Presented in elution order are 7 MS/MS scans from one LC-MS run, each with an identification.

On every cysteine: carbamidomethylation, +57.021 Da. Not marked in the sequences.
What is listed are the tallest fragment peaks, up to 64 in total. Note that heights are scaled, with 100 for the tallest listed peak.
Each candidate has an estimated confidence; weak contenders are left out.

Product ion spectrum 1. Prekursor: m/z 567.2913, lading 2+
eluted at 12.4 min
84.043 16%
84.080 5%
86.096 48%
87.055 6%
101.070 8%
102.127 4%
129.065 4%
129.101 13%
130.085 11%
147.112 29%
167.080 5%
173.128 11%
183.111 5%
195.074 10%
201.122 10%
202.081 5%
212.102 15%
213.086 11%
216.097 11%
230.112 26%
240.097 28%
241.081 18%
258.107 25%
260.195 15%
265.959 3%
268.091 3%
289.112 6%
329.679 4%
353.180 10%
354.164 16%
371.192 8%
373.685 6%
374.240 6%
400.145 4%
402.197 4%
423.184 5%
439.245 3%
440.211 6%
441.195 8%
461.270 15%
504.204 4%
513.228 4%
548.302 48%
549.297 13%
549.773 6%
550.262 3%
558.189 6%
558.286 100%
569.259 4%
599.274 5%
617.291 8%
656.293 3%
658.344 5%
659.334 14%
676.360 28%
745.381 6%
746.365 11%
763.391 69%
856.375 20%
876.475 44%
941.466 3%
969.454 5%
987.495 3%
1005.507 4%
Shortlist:
#1 QELSQSSNIK (confidence 99%)
Mods: none
Chemical formula: C46H80N14O19
Backbone bonds with an ion: 8 of 9
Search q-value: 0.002
Protein's organism: Methanococcus maripaludis
Residues whose order the peaks leave open: Q1-E2
Peaks accounted for: 147.11 [y(1)], 260.20 [y(2)], 374.24 [y(3)], 461.27 [y(4)], 548.30 [y(5)], 676.36 [y(6)], 763.39 [y(7)], 876.48 [y(8)], 258.11 [b(2)], 371.19 [b(3)], 129.10 [y(1)-H2O], 130.09 [y(1)-NH3], 658.34 [y(6)-H2O], 659.33 [y(6)-NH3], 329.68 [y(6)-H2O++], 745.38 [y(7)-H2O], 746.37 [y(7)-NH3], 373.69 [y(7)-NH3++], 240.10 [b(2)-H2O], 241.08 [b(2)-NH3], 353.18 [b(3)-H2O], 354.16 [b(3)-NH3], 440.21 [b(4)-H2O], 441.20 [b(4)-NH3], 569.26 [b(5)-NH3], 856.38 [b(8)-H2O], 969.45 [b(9)-H2O], 101.07 [a(1)], 230.11 [a(2)], 558.29 [p-H2O++], 173.13 [LS-CO internal], 183.11 [LS-H2O internal], 201.12 [LS internal], 202.08 [SN internal], 216.10 [SQ internal], 289.11 [SSN internal], 402.20 [SSNI internal], 84.04 [Imm-E-H2O], 84.08 [Imm-K-NH3], 86.10 [Imm-L/I], 87.06 [Imm-N]

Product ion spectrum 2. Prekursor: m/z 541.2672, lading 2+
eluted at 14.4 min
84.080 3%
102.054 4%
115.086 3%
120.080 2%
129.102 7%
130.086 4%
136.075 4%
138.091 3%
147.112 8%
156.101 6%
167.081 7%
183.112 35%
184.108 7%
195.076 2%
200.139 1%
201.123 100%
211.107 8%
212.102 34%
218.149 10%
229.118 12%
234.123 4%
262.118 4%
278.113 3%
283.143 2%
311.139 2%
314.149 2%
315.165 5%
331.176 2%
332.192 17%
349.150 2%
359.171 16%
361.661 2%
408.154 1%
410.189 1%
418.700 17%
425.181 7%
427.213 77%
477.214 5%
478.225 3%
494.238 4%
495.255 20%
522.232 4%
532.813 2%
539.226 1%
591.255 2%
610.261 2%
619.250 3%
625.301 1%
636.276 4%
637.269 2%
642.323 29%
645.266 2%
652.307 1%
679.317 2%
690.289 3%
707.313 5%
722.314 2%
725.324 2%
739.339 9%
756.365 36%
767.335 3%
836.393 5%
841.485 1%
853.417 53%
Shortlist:
#1 EVPNFYNAK (confidence 99%)
Mods: none
Chemical formula: C50H72N12O15
Backbone bonds with an ion: 7 of 8
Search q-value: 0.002
Residues whose order the peaks leave open: E1-V2
Peaks accounted for: 147.11 [y(1)], 218.15 [y(2)], 332.19 [y(3)], 495.26 [y(4)], 642.32 [y(5)], 756.37 [y(6)], 853.42 [y(7)], 427.21 [y(7)++], 229.12 [b(2)], 129.10 [y(1)-H2O], 130.09 [y(1)-NH3], 200.14 [y(2)-H2O], 315.17 [y(3)-NH3], 478.23 [y(4)-NH3], 625.30 [y(5)-NH3], 739.34 [y(6)-NH3], 836.39 [y(7)-NH3], 418.70 [y(7)-NH3++], 211.11 [b(2)-H2O], 102.05 [a(1)], 201.12 [a(2)], 184.11 [PN-CO internal], 212.10 [PN internal], 234.12 [NF-CO internal], 262.12 [NF internal], 278.11 [YN internal], 283.14 [FY-CO internal], 311.14 [FY internal], 349.15 [YNA internal], 359.17 [PNF internal], 425.18 [NFY internal], 522.23 [PNFY internal], 539.23 [NFYN internal], 636.28 [PNFYN internal], 707.31 [PNFYNA internal], 84.08 [Imm-K-NH3], 120.08 [Imm-F], 136.08 [Imm-Y]

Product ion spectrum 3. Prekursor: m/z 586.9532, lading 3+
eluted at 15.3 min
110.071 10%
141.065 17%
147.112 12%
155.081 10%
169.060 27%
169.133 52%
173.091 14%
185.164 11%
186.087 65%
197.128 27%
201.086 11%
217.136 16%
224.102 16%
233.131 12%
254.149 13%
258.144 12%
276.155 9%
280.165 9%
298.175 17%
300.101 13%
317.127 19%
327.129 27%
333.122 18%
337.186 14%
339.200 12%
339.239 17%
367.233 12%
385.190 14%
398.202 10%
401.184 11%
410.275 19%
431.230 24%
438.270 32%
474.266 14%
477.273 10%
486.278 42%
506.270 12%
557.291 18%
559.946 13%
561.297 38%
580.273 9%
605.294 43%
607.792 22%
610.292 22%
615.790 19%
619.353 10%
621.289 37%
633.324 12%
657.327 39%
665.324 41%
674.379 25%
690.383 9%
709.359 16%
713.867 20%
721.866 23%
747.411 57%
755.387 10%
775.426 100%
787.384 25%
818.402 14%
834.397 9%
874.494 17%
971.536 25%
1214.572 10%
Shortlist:
#1 ANMIVASTHNVPTM(ox)EK (confidence 95%)
Mods: oxidation on M14
Chemical formula: C73H123N21O25S2
Backbone bonds with an ion: 9 of 15
Residues whose order the peaks leave open: A1-N2, S7-H9, N10-V11, P12-M14
Peaks accounted for: 147.11 [y(1)], 276.16 [y(2)], 621.29 [y(5)], 834.40 [y(7)], 580.27 [y(10)++], 615.79 [y(11)++], 665.32 [y(12)++], 721.87 [y(13)++], 787.38 [y(14)++], 186.09 [b(2)], 317.13 [b(3)], 258.14 [y(2)-H2O], 557.29 [y(5)-CH4SO], 633.32 [y(12)-CH4SO++], 755.39 [y(14)-CH4SO++], 169.06 [b(2)-NH3], 300.10 [b(3)-NH3], 280.17 [VPT-H2O internal], 298.18 [VPT internal], 110.07 [Imm-H]

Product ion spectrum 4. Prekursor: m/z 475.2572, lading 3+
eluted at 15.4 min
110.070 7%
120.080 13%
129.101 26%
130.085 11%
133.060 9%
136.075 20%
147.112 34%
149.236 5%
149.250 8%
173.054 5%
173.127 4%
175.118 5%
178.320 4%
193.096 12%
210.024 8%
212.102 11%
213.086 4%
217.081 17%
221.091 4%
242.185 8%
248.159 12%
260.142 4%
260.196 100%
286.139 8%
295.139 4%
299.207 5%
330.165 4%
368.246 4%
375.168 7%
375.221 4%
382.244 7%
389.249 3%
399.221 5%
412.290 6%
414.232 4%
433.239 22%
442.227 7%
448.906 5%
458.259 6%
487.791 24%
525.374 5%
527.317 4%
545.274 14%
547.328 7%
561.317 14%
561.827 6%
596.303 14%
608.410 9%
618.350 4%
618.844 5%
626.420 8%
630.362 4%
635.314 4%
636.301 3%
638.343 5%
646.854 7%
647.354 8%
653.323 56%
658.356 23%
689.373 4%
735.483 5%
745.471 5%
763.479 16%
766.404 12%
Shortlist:
#1 MKDVAIIGYGQTK (confidence 99%)
Mods: none
Chemical formula: C63H106N16O19S
Backbone bonds with an ion: 10 of 12
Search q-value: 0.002
Residues whose order the peaks leave open: V4-A5, G10-Q11
Peaks accounted for: 147.11 [y(1)], 248.16 [y(2)], 433.24 [y(4)], 596.30 [y(5)], 653.32 [y(6)], 766.40 [y(7)], 646.85 [y(12)++], 260.14 [b(2)], 375.17 [b(3)], 545.27 [b(5)], 658.36 [b(6)], 129.10 [y(1)-H2O], 130.09 [y(1)-NH3], 635.31 [y(6)-H2O], 636.30 [y(6)-NH3], 638.34 [y(12)-NH3++], 630.36 [a(6)], 286.14 [DVA internal], 399.22 [DVAI internal], 414.23 [KDVA internal], 136.08 [Imm-Y], 647.35 [y(12)++ isotope]

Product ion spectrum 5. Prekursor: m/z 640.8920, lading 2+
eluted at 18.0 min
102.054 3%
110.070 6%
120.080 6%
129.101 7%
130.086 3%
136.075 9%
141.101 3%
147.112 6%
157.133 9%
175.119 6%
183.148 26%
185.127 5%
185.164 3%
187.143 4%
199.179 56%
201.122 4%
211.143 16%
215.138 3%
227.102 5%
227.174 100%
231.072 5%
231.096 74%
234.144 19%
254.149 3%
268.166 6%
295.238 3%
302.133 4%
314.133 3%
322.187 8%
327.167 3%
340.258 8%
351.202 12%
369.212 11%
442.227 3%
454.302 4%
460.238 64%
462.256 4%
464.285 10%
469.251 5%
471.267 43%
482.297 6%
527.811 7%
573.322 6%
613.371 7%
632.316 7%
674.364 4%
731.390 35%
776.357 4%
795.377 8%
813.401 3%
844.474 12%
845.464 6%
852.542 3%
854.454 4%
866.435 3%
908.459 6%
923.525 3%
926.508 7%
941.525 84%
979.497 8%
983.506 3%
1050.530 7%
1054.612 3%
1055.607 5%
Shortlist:
#1 LLIPLGTIPESK (confidence 99%)
Mods: none
Chemical formula: C60H105N13O17
Backbone bonds with an ion: 9 of 11
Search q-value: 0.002
Protein's organism: Methanococcus maripaludis
Residues whose order the peaks leave open: P9-E10
Peaks accounted for: 147.11 [y(1)], 234.14 [y(2)], 460.24 [y(4)], 573.32 [y(5)], 674.36 [y(6)], 731.39 [y(7)], 844.47 [y(8)], 941.53 [y(9)], 471.27 [y(9)++], 1054.61 [y(10)], 527.81 [y(10)++], 227.17 [b(2)], 340.26 [b(3)], 129.10 [y(1)-H2O], 130.09 [y(1)-NH3], 442.23 [y(4)-H2O], 923.53 [y(9)-H2O], 199.18 [a(2)], 183.15 [IP-CO internal], 187.14 [TI-CO internal], 211.14 [IP internal], 215.14 [TI internal], 227.10 [PE internal], 268.17 [PLG internal], 314.13 [PES internal], 369.21 [PLGT internal], 482.30 [PLGTI internal], 102.05 [Imm-E]

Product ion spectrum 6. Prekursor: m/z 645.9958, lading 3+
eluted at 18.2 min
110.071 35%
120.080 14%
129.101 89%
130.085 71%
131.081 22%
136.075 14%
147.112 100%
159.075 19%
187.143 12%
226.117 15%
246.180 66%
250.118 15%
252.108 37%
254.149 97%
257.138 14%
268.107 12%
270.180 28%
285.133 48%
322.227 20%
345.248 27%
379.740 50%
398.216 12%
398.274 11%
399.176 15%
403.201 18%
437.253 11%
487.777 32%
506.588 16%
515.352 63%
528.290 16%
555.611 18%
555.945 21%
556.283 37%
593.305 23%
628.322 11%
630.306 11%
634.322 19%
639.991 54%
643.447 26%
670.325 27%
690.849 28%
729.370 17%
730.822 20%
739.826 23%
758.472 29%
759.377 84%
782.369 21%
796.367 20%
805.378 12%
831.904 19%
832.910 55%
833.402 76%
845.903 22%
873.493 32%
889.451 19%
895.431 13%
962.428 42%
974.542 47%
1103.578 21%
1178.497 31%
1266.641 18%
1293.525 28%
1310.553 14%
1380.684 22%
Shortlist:
#1 GTLFHNYETDDKGIVVK (confidence 99%)
Mods: none
Chemical formula: C87H134N22O28
Backbone bonds with an ion: 15 of 16
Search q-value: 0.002
Residues whose order the peaks leave open: G1-T2
Peaks accounted for: 147.11 [y(1)], 246.18 [y(2)], 345.25 [y(3)], 515.35 [y(5)], 643.45 [y(6)], 322.23 [y(6)++], 758.47 [y(7)], 379.74 [y(7)++], 873.49 [y(8)], 437.25 [y(8)++], 974.54 [y(9)], 487.78 [y(9)++], 1103.58 [y(10)], 1266.64 [y(11)], 1380.68 [y(12)], 690.85 [y(12)++], 759.38 [y(13)++], 832.91 [y(14)++], 555.61 [y(14)+++], 889.45 [y(15)++], 593.31 [y(15)+++], 159.08 [b(2)], 556.28 [b(5)], 670.33 [b(6)], 962.43 [b(8)], 1178.50 [b(10)], 1293.53 [b(11)], 739.83 [b(13)++], 796.37 [b(14)++], 845.90 [b(15)++], 895.43 [b(16)++], 129.10 [y(1)-H2O], 130.09 [y(1)-NH3], 254.15 [b(3)-H2O], 730.82 [b(13)-H2O++], 131.08 [a(2)], 528.29 [a(5)], 639.99 [p-H2O+++], 252.11 [HN internal], 257.14 [FH-CO internal], 270.18 [GIV internal], 285.13 [FH internal], 398.22 [LFH internal], 398.27 [KGIV internal], 399.18 [FHN internal], 110.07 [Imm-H], 120.08 [Imm-F], 136.08 [Imm-Y], 555.95 [y(14)+++ isotope]

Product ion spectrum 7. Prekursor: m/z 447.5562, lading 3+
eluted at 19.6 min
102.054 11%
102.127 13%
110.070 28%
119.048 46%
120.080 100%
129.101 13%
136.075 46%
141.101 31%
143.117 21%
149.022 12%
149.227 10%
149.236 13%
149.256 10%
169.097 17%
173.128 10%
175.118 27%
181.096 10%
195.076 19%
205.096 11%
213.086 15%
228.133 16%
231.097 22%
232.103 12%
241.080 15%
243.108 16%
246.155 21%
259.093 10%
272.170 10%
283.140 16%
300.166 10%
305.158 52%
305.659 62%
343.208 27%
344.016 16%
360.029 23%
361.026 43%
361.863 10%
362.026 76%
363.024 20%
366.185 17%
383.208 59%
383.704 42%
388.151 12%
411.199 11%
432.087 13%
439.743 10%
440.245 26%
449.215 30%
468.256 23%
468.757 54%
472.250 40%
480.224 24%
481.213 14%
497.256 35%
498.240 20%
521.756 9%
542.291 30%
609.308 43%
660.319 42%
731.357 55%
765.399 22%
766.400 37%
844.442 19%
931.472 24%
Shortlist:
#1 EEFGIGVHEAPR (confidence 99%)
Mods: none
Chemical formula: C59H89N17O19
Backbone bonds with an ion: 9 of 11
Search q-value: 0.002
Residues whose order the peaks leave open: G6-V7
Peaks accounted for: 175.12 [y(1)], 272.17 [y(2)], 343.21 [y(3)], 472.25 [y(4)], 609.31 [y(5)], 305.16 [y(5)++], 765.40 [y(7)], 439.74 [y(8)++], 468.26 [y(9)++], 259.09 [b(2)], 241.08 [b(2)-H2O], 388.15 [b(3)-H2O], 102.05 [a(1)], 231.10 [a(2)], 228.13 [GIG internal], 110.07 [Imm-H], 120.08 [Imm-F]

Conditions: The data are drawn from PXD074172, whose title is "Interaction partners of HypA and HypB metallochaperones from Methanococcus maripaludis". The sample is from Methanococcus maripaludis. The study identifies proteins that interact with the nickel metallochaperones HypA and HypB in the methanogen Methanococcus maripaludis. Strep-tagged HypA or HypB was overexpressed in M. maripaludis and affinity purified, and co-purifying proteins were identified by LC-MS/MS. Strep-tagged bait proteins purified on Strep-Tactin resin; bait-containing fractions combined and processed (some as gel bands); LC-MS/MS on Orbitrap Fusion Lumos. Recorded for this sample: material: Strep-Tactin affinity-purified protein complexes. Digested with trypsin. Spectra from Orbitrap Fusion Lumos.